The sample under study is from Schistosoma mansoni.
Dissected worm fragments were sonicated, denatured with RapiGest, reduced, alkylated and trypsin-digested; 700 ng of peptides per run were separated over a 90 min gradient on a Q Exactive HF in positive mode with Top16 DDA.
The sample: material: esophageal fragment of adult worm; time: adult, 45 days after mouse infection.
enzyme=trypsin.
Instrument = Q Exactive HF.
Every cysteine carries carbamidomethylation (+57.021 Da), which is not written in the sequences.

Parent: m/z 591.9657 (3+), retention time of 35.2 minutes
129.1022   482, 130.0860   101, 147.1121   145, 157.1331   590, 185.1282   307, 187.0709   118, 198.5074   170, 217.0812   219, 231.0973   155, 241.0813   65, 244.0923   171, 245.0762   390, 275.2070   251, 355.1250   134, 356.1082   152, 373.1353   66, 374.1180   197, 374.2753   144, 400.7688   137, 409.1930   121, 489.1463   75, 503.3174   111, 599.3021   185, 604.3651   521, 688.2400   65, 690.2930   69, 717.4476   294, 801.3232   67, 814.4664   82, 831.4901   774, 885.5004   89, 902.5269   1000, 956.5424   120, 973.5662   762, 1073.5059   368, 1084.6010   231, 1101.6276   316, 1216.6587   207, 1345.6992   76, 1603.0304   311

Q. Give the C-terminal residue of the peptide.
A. That is lysine (K).

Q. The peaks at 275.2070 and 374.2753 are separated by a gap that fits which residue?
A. Spacing 99.0683 -> valine (V), residue mass 99.0684.

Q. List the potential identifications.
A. LADEEDQAANLTEVKK (confidence 99%)

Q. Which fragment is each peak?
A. 902.5269 = y8; 831.4901 = y7; 973.5662 = y9; 157.1331 = a2; 604.3651 = y5; 129.1022 = y1-H2O; 245.0762 = internal DE; 1101.6276 = y10; 185.1282 = b2; 717.4476 = y6; 275.2070 = y2; 1084.6010 = y10-NH3; 217.0812 = internal DE-CO; 1216.6587 = y11; 374.1180 = internal DEE; 244.0923 = internal DQ; 231.0973 = internal TE; 356.1082 = internal DEE-H2O; 147.1121 = y1; 374.2753 = y3; 355.1250 = internal EDQ-H2O; 956.5424 = y9-NH3; 187.0709 = internal AD; 503.3174 = y4; 130.0860 = y1-NH3; 885.5004 = y8-NH3; 814.4664 = y7-NH3; 1345.6992 = y12; 489.1463 = internal DEED; 801.3232 = b7; 373.1353 = internal EDQ

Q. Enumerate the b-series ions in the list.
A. b2 and b7.

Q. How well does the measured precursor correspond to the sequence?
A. Taking 591.9670 as the calculated m/z, the error equals -2.2 ppm.

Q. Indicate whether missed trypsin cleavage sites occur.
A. Missed sites: 1, after K15.

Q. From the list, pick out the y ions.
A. y1, y2, y3, y4, y5, y6, y7, y8, y9, y10, y11 and y12.